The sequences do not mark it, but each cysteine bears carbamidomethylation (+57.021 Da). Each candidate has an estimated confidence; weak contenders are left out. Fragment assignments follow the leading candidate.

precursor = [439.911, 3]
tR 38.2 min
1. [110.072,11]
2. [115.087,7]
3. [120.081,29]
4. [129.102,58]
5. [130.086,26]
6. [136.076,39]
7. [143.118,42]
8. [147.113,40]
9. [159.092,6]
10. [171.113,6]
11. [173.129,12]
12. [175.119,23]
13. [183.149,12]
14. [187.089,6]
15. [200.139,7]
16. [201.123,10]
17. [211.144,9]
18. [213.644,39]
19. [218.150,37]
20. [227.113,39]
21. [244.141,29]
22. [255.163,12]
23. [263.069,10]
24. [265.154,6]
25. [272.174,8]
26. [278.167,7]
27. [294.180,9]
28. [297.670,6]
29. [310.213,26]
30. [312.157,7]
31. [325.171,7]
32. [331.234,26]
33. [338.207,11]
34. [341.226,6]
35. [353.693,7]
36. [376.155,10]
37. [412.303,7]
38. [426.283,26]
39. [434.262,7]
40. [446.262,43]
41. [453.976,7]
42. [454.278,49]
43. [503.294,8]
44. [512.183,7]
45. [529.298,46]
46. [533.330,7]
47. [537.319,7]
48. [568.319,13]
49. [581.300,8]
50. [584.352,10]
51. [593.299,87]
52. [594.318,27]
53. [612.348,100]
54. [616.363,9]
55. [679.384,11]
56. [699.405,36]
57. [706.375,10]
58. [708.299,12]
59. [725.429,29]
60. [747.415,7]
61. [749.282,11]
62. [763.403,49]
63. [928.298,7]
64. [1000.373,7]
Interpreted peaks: {"147.113": "y1", "218.150": "y2", "331.234": "y3", "446.262": "y4", "593.299": "y5", "706.375": "y6", "353.693": "y6^2+", "763.403": "y7", "244.141": "b2", "454.278": "b4", "278.167": "b5^2+", "612.348": "b6", "725.429": "b7", "129.102": "y1-H2O", "130.086": "y1-NH3", "200.139": "y2-H2O", "201.123": "y2-NH3", "529.298": "y5-CH4SO", "699.405": "y7-CH4SO", "227.113": "b2-NH3", "537.319": "b5-H2O", "297.670": "b6-H2O^2+", "426.283": "a4", "584.352": "a6", "143.118": "int. GL-CO", "171.113": "int. GL", "183.149": "int. PL-CO", "211.144": "int. PL", "263.069": "int. M(ox)D", "376.155": "int. LM(ox)D"}
Matches:
#1 SRPLTGLM(ox)DLAK	0.99
Calculated mass: 1316.7122 Da; Intensity explained: 68%; Neutral mass: 1316.711 Da

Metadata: The material is from Homo sapiens. Digestion enzyme: trypsin. Fragmentation was carried out by HCD.